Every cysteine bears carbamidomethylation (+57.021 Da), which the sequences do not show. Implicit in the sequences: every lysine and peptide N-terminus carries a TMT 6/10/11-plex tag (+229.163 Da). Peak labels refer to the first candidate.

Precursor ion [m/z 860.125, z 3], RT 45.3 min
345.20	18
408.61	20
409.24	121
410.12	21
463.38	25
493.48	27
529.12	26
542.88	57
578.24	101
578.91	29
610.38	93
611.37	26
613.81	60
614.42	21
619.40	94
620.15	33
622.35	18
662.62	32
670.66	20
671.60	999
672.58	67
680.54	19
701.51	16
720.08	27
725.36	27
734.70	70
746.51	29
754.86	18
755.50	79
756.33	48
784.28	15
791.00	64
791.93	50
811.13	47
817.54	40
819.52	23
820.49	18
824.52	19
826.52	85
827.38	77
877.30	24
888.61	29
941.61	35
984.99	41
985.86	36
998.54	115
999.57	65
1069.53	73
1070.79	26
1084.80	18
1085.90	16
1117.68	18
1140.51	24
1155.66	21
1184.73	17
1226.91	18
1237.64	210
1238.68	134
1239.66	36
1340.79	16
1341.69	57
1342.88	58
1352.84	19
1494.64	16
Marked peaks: {"y2 +SK": 463.38, "y3 +F": 610.38, "y4 +D": 725.36, "y5 +T": 826.52, "y6 +D": 941.61, "y7 +G": 998.54, "y8 +A": 1069.53, "y9 +A": 1140.51, "y10 +P": 1237.64, "y10^2": 619.40, "b1 +D": 345.20, "b3 +KD": 817.54, "b3^2": 409.24, "b4 +A": 888.61, "b5^2 +P": 493.48, "b6^2 +V": 542.88, "b7 +A": 1155.66, "b7^2": 578.24, "b9 +AD": 1341.69, "b9^2": 671.60, "b10^2 +P": 720.08, "b11^2 +A": 755.50, "b12^2 +A": 791.00, "b13^2 +G": 819.52, "b16^2 +DTD": 984.99, "b11-H2O^2": 746.51, "y3 13C": 611.37, "y7 13C": 999.57, "y10 13C": 1238.68, "b9 13C": 1342.88}
Suggested sequence: DKDAPVAADPAAGDTDFSK (very high, 99%)
Modifications: only the fixed ones; Calculated monoisotopic mass: 2577.3531 Da; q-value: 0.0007; Source protein: STI1 domain-containing protein (PECAL_3P21020, A0A8J2SHT3); Species: Pelagomonas calceolata; Neutral mass: 2577.353 Da; Residues whose order the peaks leave open: K2-D3, A8-D9, S18-K19

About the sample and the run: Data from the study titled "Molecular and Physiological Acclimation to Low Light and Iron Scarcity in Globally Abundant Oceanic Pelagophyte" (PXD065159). Sample origin: Pelagomonas calceolata. The proteins were cleaved with trypsin. Spectra were acquired by CID fragmentation; the instrument was LTQ Orbitrap Velos. MS2 resolution: low (0.5 m/z tolerance).